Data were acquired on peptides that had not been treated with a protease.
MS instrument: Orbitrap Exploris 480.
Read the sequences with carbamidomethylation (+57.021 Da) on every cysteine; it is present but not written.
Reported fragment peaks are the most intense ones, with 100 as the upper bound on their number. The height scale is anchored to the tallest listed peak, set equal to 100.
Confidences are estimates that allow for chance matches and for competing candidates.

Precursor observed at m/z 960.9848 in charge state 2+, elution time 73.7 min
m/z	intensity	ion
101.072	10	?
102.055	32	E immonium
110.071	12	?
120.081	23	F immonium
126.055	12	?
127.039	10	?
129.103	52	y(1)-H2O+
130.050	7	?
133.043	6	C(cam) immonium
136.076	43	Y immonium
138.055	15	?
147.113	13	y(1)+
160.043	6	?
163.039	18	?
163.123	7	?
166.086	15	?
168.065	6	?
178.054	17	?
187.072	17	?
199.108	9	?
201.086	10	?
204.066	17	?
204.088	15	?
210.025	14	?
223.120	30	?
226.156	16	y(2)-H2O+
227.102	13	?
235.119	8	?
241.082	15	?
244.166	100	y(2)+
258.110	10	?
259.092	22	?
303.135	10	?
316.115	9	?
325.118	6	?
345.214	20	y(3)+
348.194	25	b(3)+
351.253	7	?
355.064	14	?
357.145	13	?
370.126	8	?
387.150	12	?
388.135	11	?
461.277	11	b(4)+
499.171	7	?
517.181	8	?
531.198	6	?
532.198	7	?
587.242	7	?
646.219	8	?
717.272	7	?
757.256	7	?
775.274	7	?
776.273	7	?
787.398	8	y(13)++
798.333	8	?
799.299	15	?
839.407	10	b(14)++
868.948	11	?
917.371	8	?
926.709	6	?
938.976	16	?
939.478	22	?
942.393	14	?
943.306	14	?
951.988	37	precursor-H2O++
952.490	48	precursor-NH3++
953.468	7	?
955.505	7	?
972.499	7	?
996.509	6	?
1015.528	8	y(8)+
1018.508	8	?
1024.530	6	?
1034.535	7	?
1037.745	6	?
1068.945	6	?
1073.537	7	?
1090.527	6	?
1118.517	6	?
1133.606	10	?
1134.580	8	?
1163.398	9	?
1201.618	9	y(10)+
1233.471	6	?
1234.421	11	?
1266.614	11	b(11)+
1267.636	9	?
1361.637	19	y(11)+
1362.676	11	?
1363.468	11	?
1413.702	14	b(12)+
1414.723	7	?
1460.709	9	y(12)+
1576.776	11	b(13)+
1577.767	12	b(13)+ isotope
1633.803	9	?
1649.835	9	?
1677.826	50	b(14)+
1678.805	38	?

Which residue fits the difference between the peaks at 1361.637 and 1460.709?
They sit 99.072 apart, and that matches valine (V) (residue mass 99.068).

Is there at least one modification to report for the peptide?
Negative.

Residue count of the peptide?
Length: 16 residues.

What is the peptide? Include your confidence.
1) ALYLVCGERGFFYTPK | 99%